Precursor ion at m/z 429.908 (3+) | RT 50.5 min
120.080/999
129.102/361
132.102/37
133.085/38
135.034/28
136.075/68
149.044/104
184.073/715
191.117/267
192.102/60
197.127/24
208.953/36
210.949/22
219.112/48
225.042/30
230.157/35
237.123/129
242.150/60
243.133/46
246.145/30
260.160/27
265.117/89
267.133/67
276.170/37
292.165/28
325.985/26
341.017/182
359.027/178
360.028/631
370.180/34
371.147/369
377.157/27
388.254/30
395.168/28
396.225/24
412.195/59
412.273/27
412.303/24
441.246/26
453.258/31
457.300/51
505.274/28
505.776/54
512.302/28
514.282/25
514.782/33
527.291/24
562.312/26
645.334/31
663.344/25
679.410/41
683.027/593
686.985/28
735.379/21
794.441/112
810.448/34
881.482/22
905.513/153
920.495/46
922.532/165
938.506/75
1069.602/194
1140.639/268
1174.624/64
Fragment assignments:
m/z 132.102: y1 +L
m/z 260.160: y2 +Q
m/z 388.254: y3 +K
m/z 679.410: y5 +KY
m/z 794.441: y6 +D
m/z 922.532: y7 +K
m/z 1069.602: y8 +F
m/z 1140.639: y9 +A
m/z 219.112: b2 +FA
m/z 514.782: b8^2
m/z 242.150: y2-H2O
m/z 243.133: y2-NH3
m/z 905.513: y7-NH3
m/z 453.258: y7-NH3^2
m/z 562.312: y9-NH3^2
m/z 505.776: b8-H2O^2
m/z 191.117: a2
m/z 120.080: imm(F)
m/z 136.075: imm(Y)
Leading candidate: FAFKDKYKQL - 50%; else FAFKDKYKQI - 50%
Leucine and isoleucine cannot be told apart here.
Precursor neutral mass: 1286.702 Da

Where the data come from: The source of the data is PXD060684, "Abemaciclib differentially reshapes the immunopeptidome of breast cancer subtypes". The sample comes from Homo sapiens. Sample conditions: strain: CAMA-1; material: cell line; health: breast adenocarcinoma (HR+); treatment: abemaciclib. Digestion protocol: none (no protease). The spectra were recorded on LTQ FT.